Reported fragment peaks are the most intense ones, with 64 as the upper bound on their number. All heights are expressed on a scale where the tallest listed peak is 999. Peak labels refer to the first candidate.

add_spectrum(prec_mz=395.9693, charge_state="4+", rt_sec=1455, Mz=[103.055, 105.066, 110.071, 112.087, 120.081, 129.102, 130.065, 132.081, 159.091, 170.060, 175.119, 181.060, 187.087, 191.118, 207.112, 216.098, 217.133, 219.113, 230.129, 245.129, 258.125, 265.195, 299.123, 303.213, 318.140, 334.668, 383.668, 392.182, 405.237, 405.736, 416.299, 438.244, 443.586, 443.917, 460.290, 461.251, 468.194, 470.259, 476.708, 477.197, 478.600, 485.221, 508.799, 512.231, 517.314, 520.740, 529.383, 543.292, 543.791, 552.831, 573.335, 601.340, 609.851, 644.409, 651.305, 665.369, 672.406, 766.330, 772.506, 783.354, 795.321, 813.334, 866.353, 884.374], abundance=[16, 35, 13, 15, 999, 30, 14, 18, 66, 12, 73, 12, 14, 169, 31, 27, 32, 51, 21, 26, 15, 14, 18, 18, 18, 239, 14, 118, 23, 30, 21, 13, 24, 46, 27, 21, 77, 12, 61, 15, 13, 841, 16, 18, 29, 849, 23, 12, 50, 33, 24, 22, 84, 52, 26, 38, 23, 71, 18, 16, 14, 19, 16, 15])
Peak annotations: {"y1": 175.119, "y2": 303.213, "y3": 416.299, "y4": 529.383, "y4^2": 265.195, "y5": 644.409, "y6": 772.506, "y7^2": 460.290, "y8^2": 517.314, "y9^2": 552.831, "y10^2": 609.851, "y12^3": 478.600, "y8-NH3^2": 508.799, "y10-NH3^2": 601.340, "y11-NH3^2": 665.369, "a2": 207.112, "internal ANFK": 461.251, "imm. R-NH3": 112.087, "imm. F": 120.081}
Matches:
1) FSQNANFKDLLKR 99%
Modified residues: none | Calculated mass: 1579.8471 Da | Explained intensity: 32% | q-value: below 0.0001 | From protein: Uncharacterized protein (Amuc_0326, B2UMW0) | Protein positions: 5-17 | Organism: Akkermansia muciniphila | Stretches of unproven order: S2-Q3

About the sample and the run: The specimen is from Akkermansia muciniphila ATCC BAA-835. Recorded for this sample: strain: MucT (ATCC BAA-835); material: cells; medium: basal medium; treatment: vehicle control; time: 21 h. The proteins were cleaved with trypsin. Acquisition: HCD on Orbitrap Exploris 480.